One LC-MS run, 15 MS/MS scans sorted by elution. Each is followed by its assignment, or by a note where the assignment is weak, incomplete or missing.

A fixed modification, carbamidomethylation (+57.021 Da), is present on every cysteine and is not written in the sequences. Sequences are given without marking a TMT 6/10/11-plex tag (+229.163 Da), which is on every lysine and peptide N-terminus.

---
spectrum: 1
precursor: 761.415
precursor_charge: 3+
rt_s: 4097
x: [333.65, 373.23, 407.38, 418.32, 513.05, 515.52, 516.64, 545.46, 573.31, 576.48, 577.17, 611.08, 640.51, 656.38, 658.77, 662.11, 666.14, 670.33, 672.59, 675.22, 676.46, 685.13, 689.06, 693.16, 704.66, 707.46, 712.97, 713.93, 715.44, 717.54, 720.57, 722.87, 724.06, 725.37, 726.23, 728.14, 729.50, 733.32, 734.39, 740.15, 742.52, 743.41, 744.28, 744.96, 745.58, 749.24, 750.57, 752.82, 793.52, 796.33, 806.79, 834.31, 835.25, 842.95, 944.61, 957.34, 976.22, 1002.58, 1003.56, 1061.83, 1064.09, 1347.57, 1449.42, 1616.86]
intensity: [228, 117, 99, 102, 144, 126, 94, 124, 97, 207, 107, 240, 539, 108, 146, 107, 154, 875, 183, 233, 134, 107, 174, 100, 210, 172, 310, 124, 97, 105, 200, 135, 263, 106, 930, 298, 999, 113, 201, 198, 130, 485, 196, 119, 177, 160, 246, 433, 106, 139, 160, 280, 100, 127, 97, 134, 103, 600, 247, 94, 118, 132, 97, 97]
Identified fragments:
y3: 373.23
y6: 666.14
y6²⁺: 333.65
y8: 834.31
y10: 1002.58
y15²⁺: 806.79
b5: 670.33
b10²⁺: 640.51
b11²⁺: 689.06
b12-H2O²⁺: 715.44
y8 iso1: 835.25
y10 iso1: 1003.56
Call: GGPTQPQQQQPAPAPPVTPR selected as M+1
Conf.: more likely than not

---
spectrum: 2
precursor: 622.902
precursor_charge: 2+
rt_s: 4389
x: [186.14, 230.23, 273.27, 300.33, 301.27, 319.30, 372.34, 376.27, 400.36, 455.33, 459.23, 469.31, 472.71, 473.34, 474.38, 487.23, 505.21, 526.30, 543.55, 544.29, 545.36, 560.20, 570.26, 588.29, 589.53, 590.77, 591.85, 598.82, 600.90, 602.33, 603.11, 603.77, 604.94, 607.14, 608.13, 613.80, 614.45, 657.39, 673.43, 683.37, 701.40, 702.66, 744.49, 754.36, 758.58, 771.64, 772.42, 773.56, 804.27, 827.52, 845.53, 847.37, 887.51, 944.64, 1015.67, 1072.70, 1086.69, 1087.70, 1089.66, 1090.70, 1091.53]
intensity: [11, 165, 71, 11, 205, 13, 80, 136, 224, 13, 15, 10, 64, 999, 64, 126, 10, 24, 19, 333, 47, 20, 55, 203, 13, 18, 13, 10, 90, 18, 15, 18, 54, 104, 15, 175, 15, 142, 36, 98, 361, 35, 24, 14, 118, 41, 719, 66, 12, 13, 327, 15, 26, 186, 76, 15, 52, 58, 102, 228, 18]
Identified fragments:
y1: 376.27
y2: 473.34
y3: 544.29
y4: 657.39
y5: 758.58
y6: 845.53
y7: 944.64
y7²⁺: 472.71
b1: 301.27
b2: 400.36
b3: 487.23
b4: 588.29
b5: 701.40
b6: 772.42
y3-H2O: 526.30
b4-H2O: 570.26
b5-H2O: 683.37
a1: 273.27
a2: 372.34
a5: 673.43
a6: 744.49
precursor-H2O²⁺: 613.80
y2 iso1: 474.38
y3 iso1: 545.36
b6 iso1: 773.56
Call: AVSTLAPK
Conf.: almost certain
Backbone bonds with an ion: 7 of 7 | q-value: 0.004

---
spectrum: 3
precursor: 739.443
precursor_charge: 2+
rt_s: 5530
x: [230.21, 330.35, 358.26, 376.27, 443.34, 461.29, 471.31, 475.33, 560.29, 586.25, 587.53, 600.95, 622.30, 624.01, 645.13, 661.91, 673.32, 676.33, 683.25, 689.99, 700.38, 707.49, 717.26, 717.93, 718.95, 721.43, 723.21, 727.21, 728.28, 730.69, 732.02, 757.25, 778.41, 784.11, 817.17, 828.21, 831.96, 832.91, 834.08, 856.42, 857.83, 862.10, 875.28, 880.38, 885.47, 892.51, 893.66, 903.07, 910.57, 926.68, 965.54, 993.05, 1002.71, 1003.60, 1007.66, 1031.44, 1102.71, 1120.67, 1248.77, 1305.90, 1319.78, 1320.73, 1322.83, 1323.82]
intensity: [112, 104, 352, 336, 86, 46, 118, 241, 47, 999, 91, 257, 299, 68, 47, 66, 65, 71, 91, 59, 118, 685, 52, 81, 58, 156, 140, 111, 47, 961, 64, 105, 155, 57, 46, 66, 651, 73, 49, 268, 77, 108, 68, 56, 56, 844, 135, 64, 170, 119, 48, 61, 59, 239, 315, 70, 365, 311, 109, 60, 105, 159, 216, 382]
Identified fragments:
y1: 376.27
y2: 475.33
y3: 622.30
y4: 721.43
y5: 778.41
y6: 892.51
y7: 1007.66
y8: 1120.67
b1: 358.26
b2: 471.31
b3: 586.25
b4: 700.38
b5: 757.25
b6: 856.42
b7: 1003.60
b8: 1102.71
b4-NH3: 683.25
a1: 330.35
a2: 443.34
precursor-H2O²⁺: 730.69
y6 iso1: 893.66
Call: QIN[Deamidated]NGVFVK
Conf.: highly likely
Other possibilities: QINN[Deamidated]GVFVK - less likely
These differ only in where the modification sits.
Backbone bonds with an ion: 8 of 8 | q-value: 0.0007

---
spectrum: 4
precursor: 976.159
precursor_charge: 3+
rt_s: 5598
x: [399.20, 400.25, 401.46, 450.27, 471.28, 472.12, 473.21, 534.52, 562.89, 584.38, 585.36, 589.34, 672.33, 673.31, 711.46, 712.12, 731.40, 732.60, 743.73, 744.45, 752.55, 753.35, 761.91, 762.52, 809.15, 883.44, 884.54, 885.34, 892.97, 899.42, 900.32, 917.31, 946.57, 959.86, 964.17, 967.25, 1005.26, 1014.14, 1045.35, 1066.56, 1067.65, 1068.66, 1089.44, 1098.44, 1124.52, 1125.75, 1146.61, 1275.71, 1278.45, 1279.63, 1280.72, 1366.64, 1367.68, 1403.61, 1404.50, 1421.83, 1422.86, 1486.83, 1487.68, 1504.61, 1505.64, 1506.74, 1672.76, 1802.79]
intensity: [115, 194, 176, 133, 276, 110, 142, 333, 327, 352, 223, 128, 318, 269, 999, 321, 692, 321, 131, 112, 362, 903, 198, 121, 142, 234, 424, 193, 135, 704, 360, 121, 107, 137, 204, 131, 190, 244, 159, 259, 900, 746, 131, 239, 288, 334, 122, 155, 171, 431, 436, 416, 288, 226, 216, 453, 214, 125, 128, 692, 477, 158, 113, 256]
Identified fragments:
y4: 731.40
y6: 899.42
y6²⁺: 450.27
y8: 1067.65
y8²⁺: 534.52
y9: 1124.52
y9²⁺: 562.89
y12: 1421.83
y12²⁺: 711.46
y13²⁺: 761.91
b3: 589.34
b6: 917.31
b7: 1045.35
b10: 1403.61
b11: 1504.61
b11²⁺: 753.35
b13: 1672.76
b17²⁺: 1014.14
b19²⁺: 1098.44
b11-H2O²⁺: 743.73
y17²⁺ or b17-H2O²⁺: 1005.26
b8 or b20²⁺: 1146.61
b22²⁺ or b9: 1275.71
y6 iso1: 900.32
y8 iso1: 1068.66
b10 iso1: 1404.50
y12 iso1: 1422.86
b11 iso1: 1505.64
Call: DIMEAQQTEQTPAEGPAPAPEEK selected as M+1
Conf.: almost certain
Backbone bonds with an ion: 10 of 22 | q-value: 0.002

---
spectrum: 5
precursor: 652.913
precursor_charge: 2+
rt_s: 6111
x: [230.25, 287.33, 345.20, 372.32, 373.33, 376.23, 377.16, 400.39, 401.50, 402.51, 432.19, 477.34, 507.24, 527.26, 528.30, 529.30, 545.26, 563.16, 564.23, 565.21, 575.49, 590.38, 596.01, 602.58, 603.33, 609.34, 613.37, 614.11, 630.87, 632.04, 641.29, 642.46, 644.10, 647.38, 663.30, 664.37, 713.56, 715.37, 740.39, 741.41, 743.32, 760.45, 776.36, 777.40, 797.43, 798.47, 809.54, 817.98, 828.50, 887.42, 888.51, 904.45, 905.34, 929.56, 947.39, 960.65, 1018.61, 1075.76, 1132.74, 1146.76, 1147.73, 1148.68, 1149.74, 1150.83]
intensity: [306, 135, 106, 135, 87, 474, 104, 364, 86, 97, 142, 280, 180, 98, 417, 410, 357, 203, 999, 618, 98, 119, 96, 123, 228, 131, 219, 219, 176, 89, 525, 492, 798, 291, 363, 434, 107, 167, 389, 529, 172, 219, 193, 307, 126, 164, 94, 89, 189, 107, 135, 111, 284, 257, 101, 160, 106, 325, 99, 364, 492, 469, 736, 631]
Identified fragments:
y1: 376.23
y2: 507.24
y3: 564.23
y4: 663.30
y5: 776.36
y6: 904.45
b3: 528.30
b4: 641.29
b5: 740.39
b6: 797.43
y6-NH3: 887.42
a2: 372.32
a4: 613.37
y1 iso1: 377.16
Call: GLQLVGMK selected as M+1
Conf.: highly likely
Other possibilities: GLQ[Deamidated]LVGMK - less likely
A deamidated peptide is hard to tell from a heavier isotope of the unmodified one.
Backbone bonds with an ion: 6 of 7 | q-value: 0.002

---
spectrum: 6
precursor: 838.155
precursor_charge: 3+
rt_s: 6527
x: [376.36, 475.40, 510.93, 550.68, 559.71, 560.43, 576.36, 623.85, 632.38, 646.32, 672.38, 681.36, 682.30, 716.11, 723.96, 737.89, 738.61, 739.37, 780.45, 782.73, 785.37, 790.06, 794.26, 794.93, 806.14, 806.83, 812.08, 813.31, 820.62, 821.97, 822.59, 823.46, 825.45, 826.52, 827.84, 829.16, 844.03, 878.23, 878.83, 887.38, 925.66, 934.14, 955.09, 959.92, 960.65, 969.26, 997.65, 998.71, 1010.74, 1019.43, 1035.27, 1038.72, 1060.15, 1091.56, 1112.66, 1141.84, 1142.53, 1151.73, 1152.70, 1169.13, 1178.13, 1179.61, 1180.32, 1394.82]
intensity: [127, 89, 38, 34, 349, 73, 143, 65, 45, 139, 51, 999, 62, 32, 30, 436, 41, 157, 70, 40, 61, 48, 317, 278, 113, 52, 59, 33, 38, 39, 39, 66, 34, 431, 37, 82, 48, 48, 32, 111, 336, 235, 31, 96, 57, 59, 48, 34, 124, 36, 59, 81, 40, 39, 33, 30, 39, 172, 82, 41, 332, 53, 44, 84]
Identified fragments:
y1: 376.36
y2: 475.40
y3: 576.36
y4: 739.37
y5: 826.52
y6: 925.66
y7: 1038.72
y8: 1151.73
y10: 1394.82
y12²⁺: 934.14
y14²⁺: 1035.27
y15²⁺: 1091.56
b4: 646.32
b6²⁺: 559.71
b8²⁺: 681.36
b9²⁺: 737.89
b10²⁺: 794.26
b11²⁺: 844.03
b12²⁺: 887.38
b13²⁺: 969.26
b13-H2O²⁺: 959.92
b14-H2O²⁺: 1010.74
y8 iso1: 1152.70
Call: TISN[Deamidated]KDQDLIVSYTVK
Conf.: almost certain
Backbone bonds with an ion: 12 of 15 | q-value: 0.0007

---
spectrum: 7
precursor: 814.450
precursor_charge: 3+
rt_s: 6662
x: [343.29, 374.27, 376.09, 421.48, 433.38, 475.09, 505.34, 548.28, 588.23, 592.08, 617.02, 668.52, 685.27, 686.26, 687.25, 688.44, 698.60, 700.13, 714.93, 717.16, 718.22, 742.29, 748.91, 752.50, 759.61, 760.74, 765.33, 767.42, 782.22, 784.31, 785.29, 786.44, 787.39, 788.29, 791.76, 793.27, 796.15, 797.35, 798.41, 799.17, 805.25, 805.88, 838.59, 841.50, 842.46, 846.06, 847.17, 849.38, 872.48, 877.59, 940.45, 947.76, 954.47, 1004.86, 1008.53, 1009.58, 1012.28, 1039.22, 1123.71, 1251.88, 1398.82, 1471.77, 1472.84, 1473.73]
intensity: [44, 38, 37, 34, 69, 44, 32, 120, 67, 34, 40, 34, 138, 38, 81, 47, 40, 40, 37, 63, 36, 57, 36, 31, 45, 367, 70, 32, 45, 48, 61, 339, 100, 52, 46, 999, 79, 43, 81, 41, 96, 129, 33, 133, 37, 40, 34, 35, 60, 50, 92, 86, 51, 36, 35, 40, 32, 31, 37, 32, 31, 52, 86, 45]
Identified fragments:
y2: 433.38
y3: 548.28
y4: 685.27
y5: 784.31
y6: 841.50
y7: 940.45
b2: 475.09
b3: 588.23
b4: 687.25
b5: 786.44
b16²⁺: 947.76
y5-NH3: 767.42
y4 iso1: 686.26
b4 iso1: 688.44
b5 iso1: 787.39
y6 iso1: 842.46
Call: NMIVVPEM[Oxidation]VGSVVGVHN[Deamidated]GK
Conf.: almost certain
Backbone bonds with an ion: 10 of 18 | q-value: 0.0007

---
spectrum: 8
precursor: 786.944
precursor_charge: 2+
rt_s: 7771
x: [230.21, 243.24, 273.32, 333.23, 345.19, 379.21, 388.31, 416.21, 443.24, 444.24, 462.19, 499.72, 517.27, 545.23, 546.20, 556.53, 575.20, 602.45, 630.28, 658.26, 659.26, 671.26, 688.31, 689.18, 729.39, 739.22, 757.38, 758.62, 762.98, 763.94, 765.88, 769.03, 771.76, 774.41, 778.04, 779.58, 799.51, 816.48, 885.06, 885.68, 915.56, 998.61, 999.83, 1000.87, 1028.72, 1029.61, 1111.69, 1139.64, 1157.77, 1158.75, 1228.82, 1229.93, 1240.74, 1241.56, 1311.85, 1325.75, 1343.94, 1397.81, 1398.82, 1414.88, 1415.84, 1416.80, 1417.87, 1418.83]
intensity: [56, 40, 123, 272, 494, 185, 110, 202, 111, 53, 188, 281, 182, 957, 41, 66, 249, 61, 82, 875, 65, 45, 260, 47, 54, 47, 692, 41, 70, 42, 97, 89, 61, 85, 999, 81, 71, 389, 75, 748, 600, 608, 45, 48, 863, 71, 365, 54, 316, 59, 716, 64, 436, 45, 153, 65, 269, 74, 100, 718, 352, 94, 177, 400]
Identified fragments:
y3: 333.23
y4: 462.19
y5: 575.20
y6: 688.31
y7: 816.48
y8: 915.56
y9: 1028.72
y10: 1157.77
y11: 1228.82
b1: 345.19
b2: 416.21
b3: 545.23
b4: 658.26
b5: 757.38
b6: 885.68
b7: 998.61
b8: 1111.69
b9: 1240.74
b10: 1311.85
b11: 1398.82
y6-NH3: 671.26
y7-NH3: 799.51
y10-H2O: 1139.64
a2: 388.31
a3: 517.27
a4: 630.28
a5: 729.39
precursor-H2O²⁺: 778.04
b3 iso1: 546.20
b4 iso1: 659.26
y6 iso1: 689.18
y9 iso1: 1029.61
y10 iso1: 1158.75
y11 iso1: 1229.93
b9 iso1: 1241.56
Call: DAELVQLLQ[Deamidated]ASR
Conf.: almost certain
Backbone bonds with an ion: 11 of 11 | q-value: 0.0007

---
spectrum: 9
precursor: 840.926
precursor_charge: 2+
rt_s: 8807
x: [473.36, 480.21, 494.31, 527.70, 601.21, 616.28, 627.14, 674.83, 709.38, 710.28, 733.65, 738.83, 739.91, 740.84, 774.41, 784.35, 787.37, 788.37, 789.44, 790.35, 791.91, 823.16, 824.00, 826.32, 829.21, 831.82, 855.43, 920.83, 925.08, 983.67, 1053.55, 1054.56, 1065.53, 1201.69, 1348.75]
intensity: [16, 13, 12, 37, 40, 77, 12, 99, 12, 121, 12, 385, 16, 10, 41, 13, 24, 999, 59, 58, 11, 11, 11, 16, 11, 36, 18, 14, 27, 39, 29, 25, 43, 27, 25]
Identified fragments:
y5: 480.21
y11: 1065.53
b4: 616.28
b6: 784.35
b7: 855.43
b8: 983.67
b9: 1054.56
b10: 1201.69
b11: 1348.75
b11²⁺: 674.83
precursor-H2O²⁺: 831.82
Call: GDDVPAAQAFFAGVS
Conf.: highly likely
Backbone bonds with an ion: 7 of 14 | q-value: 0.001

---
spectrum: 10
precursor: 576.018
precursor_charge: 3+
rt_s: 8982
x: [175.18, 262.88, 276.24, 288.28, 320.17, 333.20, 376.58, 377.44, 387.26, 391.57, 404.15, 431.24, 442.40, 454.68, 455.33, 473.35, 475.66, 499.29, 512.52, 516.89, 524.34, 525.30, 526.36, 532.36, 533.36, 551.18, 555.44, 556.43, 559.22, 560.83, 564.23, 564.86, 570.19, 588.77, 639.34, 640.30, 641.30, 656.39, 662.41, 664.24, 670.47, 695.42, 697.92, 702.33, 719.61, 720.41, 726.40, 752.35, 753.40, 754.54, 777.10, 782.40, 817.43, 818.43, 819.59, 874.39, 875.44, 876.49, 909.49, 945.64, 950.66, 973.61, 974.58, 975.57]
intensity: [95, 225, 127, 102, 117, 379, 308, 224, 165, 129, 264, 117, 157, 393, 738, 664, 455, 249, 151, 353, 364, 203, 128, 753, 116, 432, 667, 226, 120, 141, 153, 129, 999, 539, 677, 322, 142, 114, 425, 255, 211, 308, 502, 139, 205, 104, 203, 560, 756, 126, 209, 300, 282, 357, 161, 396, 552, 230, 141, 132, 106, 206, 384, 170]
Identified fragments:
y1: 175.18
y2: 288.28
y3: 387.26
y4: 524.34
y4²⁺: 262.88
y5: 639.34
y5²⁺: 320.17
y6: 752.35
y6²⁺: 376.58
y8²⁺: 454.68
y9²⁺: 512.52
b2: 442.40
b3: 555.44
b4: 702.33
b5: 817.43
b7: 973.61
b11²⁺: 719.61
b3 iso1: 556.43
y5 iso1: 640.30
Call: LVLFDGVLDHVLR selected as M+1
Conf.: almost certain
Backbone bonds with an ion: 10 of 12 | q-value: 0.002

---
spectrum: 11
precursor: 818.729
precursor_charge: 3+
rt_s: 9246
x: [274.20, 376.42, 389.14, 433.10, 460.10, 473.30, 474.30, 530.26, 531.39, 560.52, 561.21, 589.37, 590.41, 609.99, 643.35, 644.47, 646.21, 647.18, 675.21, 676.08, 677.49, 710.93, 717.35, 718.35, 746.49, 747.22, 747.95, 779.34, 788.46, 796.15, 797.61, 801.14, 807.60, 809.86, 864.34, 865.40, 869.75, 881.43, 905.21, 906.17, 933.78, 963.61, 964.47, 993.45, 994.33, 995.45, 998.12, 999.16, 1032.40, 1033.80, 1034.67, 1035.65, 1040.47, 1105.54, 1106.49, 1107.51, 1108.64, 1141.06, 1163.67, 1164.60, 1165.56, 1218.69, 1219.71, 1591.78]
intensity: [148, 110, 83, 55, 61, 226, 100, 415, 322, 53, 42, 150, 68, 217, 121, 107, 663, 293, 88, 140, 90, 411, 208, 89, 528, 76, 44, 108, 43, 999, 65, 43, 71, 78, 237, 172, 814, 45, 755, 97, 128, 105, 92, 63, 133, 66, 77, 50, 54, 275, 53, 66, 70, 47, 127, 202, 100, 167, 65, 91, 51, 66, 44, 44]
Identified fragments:
y2: 274.20
y3: 389.14
y4: 460.10
y5: 589.37
y6: 646.21
y7: 717.35
y8: 864.34
y9: 963.61
y11: 1105.54
b11²⁺: 675.21
y12-H2O: 1218.69
y5 iso1: 590.41
y6 iso1: 647.18
y7 iso1: 718.35
y12-H2O iso1: 1219.71
Call: LMGSCPGEGVMAAVFAGEADVR selected as M+1
Conf.: highly likely
Backbone bonds with an ion: 9 of 21 | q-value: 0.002

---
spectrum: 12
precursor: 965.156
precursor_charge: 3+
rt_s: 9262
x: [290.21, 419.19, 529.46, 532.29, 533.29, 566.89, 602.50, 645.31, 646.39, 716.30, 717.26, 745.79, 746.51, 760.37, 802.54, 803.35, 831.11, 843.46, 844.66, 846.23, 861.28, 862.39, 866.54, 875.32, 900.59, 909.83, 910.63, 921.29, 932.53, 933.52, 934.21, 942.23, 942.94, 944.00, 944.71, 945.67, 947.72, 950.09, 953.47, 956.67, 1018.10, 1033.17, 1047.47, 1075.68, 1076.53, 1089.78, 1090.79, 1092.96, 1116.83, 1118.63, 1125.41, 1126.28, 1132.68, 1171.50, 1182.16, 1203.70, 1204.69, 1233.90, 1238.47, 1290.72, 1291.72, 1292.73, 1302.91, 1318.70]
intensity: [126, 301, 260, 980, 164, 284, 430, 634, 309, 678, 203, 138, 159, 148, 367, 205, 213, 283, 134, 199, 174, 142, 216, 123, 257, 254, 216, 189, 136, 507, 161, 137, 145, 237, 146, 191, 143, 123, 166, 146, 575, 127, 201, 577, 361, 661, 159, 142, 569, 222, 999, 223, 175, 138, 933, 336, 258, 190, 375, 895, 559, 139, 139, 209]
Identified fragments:
y2: 290.21
y3: 419.19
y4: 532.29
y5: 645.31
y6: 716.30
y8: 900.59
y9: 1047.47
y10: 1118.63
y12: 1290.72
y16²⁺: 846.23
y18²⁺: 909.83
b5: 760.37
b8: 1075.68
b9: 1132.68
b10: 1203.70
b11: 1318.70
b13²⁺: 745.79
b14²⁺: 802.54
b15²⁺: 831.11
b19²⁺: 1033.17
b20²⁺: 1089.78
b21²⁺: 1125.41
b23²⁺: 1238.47
b24²⁺: 1302.91
b6-H2O: 843.46
y4 iso1: 533.29
y6 iso1: 717.26
b8 iso1: 1076.53
b10 iso1: 1204.69
y12 iso1: 1291.72
Call: LMATNTTLGADN[Deamidated]GIGDAM[Oxidation]ALAILEDR
Conf.: highly likely
Backbone bonds with an ion: 17 of 25 | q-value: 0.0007

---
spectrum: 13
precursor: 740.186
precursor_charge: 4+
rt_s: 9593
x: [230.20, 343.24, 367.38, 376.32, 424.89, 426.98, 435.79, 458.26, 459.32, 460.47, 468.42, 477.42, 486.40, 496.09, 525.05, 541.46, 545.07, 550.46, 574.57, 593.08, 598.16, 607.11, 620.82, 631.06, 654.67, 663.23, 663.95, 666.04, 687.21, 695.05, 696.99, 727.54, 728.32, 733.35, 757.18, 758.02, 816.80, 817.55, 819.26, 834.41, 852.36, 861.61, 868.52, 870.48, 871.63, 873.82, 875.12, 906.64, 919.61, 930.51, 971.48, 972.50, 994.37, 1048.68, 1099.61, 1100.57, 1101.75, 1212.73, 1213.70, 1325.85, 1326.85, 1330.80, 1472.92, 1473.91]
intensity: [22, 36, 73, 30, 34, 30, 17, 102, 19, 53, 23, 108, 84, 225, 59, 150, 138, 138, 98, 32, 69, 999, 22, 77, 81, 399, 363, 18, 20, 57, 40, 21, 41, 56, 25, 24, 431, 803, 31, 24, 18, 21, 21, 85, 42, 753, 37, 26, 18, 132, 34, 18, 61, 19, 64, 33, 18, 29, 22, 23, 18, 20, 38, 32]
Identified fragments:
y1: 376.32
y2: 733.35
y2²⁺: 367.38
y3²⁺: 424.89
y4: 919.61
y4²⁺: 460.47
y5: 1048.68
y5²⁺: 525.05
y6²⁺: 574.57
y7²⁺: 631.06
y8²⁺: 695.05
y10²⁺: 816.80
y10³⁺: 545.07
y11²⁺: 873.82
y12²⁺: 930.51
y13²⁺: 994.37
y14³⁺: 696.99
b1: 343.24
b2: 458.26
b6: 870.48
b7: 971.48
b7²⁺: 486.40
b8: 1099.61
b8²⁺: 550.46
b9: 1212.73
b9²⁺: 607.11
b10: 1325.85
b11: 1472.92
b10-H2O²⁺: 654.67
b10²⁺ or y13³⁺: 663.23
b2 iso1: 459.32
b6 iso1: 871.63
b7 iso1: 972.50
b8 iso1: 1100.57
b9 iso1: 1213.70
b10 iso1: 1326.85
b11 iso1: 1473.91
Call: IDPN[Deamidated]SLTQLLFPQLVEADKK
Conf.: highly likely
Backbone bonds with an ion: 16 of 19 | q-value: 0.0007

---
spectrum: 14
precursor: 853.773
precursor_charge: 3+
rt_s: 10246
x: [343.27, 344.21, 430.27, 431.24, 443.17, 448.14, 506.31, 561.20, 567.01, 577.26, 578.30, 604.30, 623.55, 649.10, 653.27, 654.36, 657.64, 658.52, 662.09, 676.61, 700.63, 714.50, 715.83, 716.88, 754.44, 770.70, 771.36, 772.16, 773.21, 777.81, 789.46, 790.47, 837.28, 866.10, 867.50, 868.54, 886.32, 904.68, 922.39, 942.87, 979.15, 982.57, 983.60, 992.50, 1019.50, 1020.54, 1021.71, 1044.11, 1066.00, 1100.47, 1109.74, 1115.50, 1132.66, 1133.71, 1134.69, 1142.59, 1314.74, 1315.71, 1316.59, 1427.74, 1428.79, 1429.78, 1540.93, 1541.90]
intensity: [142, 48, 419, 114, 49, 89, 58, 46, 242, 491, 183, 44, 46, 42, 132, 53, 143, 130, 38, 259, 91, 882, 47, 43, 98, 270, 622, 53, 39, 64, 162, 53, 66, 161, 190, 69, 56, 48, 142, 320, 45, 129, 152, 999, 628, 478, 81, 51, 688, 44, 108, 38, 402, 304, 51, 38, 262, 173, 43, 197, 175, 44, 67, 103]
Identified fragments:
y3: 343.27
y4: 430.27
y5: 577.26
y7: 789.46
y9: 1019.50
y10: 1132.66
y10²⁺: 567.01
y11²⁺: 623.55
b2: 506.31
b3: 653.27
b4: 754.44
b5: 867.50
b6: 982.57
b7: 1142.59
b9: 1314.74
b10: 1427.74
b10²⁺: 714.50
b11: 1540.93
b11²⁺: 771.36
b14²⁺: 942.87
b16²⁺: 1066.00
y13-H2O²⁺: 700.63
y4 iso1: 431.24
y5 iso1: 578.30
b3 iso1: 654.36
y7 iso1: 790.47
b5 iso1: 868.54
y9 iso1: 1020.54
y10 iso1: 1133.71
b9 iso1: 1315.71
b10 iso1: 1428.79
Call: YLFTLDCGDIIN[Deamidated]DLVFSPAR
Conf.: highly likely
Backbone bonds with an ion: 14 of 19 | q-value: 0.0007

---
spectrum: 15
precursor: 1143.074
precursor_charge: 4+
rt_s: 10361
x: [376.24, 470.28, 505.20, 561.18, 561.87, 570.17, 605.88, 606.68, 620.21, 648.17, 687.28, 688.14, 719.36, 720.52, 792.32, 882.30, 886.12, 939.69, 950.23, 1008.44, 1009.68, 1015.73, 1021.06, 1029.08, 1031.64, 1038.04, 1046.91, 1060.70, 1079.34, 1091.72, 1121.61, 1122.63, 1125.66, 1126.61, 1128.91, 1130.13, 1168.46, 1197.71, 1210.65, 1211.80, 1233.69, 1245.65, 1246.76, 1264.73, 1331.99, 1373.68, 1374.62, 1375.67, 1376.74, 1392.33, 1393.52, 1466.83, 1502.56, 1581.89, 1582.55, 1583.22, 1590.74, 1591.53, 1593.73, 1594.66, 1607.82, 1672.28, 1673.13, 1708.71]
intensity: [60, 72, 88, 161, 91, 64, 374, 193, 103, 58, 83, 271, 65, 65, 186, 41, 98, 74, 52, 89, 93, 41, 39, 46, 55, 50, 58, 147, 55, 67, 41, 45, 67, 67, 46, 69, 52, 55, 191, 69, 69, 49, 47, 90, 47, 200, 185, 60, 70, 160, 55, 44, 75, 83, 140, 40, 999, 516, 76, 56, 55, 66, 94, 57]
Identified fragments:
y1: 376.24
y2: 505.20
y3: 620.21
y5: 792.32
y10: 1376.74
y13: 1607.82
b4: 648.17
b5: 719.36
b6: 882.30
b10: 1210.65
b10²⁺: 605.88
b11: 1373.68
b11²⁺: 687.28
b15²⁺: 886.12
y13-NH3: 1590.74
b8-H2O: 1008.44
b9-H2O: 1121.61
b10 iso1: 1211.80
b11 iso1: 1374.62
Call: VAFTAYGSLAYPNGEPASDVVM[Oxidation]ALYQGSSLQDEVATDEK selected as M+1
Conf.: more likely than not
Other possibilities: VAFTAYGSLAYPN[Deamidated]GEPASDVVM[Oxidation]ALYQGSSLQDEVATDEK - less likely
A deamidated peptide is hard to tell from a heavier isotope of the unmodified one.

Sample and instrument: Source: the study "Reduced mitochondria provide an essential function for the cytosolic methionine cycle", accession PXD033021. Sampled organism(s): Paratrimastix pyriformis. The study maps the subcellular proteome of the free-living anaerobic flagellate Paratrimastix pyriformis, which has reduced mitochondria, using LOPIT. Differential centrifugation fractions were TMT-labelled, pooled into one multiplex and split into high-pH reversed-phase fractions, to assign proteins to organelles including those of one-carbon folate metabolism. Conditions of this sample: material: cells; tmt channels: differential centrifugation subcellular fractions (LOPIT). The proteins had been digested by trypsin. Run on Orbitrap Fusion, fragmented with CID. Fragments were measured at unit resolution, so match them within 0.5 m/z.